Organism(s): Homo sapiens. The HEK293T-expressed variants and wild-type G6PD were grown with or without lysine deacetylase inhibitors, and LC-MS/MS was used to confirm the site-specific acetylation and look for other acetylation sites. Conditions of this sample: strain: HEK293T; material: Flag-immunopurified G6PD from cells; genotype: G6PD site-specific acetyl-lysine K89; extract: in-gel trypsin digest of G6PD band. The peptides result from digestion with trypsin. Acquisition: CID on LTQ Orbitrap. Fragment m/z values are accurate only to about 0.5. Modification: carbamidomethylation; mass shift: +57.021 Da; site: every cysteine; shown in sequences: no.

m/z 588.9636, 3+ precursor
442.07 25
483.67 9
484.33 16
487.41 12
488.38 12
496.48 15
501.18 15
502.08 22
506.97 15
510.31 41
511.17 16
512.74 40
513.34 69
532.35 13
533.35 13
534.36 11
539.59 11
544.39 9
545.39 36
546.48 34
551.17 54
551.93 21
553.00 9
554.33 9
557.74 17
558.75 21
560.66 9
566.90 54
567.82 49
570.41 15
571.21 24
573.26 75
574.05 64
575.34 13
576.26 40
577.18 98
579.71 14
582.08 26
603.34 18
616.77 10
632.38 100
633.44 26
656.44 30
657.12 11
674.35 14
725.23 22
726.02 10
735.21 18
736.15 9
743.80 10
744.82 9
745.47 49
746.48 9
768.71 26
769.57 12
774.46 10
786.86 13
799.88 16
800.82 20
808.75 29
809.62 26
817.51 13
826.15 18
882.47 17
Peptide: not identified